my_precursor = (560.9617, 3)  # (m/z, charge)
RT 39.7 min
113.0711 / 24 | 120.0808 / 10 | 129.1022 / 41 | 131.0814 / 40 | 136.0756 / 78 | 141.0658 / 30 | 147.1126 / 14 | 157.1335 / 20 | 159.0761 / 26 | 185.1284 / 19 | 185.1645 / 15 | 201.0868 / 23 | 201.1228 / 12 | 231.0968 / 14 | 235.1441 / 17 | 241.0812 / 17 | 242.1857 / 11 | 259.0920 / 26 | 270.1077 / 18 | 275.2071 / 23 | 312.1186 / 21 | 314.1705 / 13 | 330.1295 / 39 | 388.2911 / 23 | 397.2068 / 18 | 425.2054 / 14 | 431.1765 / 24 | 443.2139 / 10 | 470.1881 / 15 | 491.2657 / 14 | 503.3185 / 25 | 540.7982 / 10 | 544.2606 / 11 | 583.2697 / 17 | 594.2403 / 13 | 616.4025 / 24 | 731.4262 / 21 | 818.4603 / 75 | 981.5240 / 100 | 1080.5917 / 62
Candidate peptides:
* GTEEAIVYSDIDLKK (99%)
Precursor error: +0.9 ppm | Explained intensity: 87% | Protein match: Omega-amidase NIT2 (NIT2, Q9NQR4) | Organism: Homo sapiens | Observed mass: 1679.863 Da | Order not shown by the fragments: G1-T2, E3-I6
Marked peaks: 129.1022 (y1-H2O+), 131.0814 (a2+), 136.0756 (imm. Y), 141.0658 (b2-H2O+), 147.1126 (y1+), 157.1335 (internal-AI-CO), 159.0761 (b2+), 185.1284 (internal-AI), 201.0868 (internal-EA), 231.0968 (internal-TE), 241.0812 (internal-EE-H2O), 242.1857 (internal-LK), 259.0920 (internal-EE), 270.1077 (b3-H2O+), 275.2071 (y2+), 312.1186 (internal-EEA-H2O), 314.1705 (internal-EAI), 330.1295 (internal-EEA), 388.2911 (y3+), 431.1765 (internal-TEEA), 443.2139 (internal-EEAI), 470.1881 (b5-H2O+), 491.2657 (y8++), 503.3185 (y4+), 540.7982 (y9++), 583.2697 (b6-H2O+), 616.4025 (y5+), 731.4262 (y6+), 818.4603 (y7+), 981.5240 (y8+), 1080.5917 (y9+)

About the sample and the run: The sample originates from Homo sapiens. The spectra were recorded with HCD fragmentation.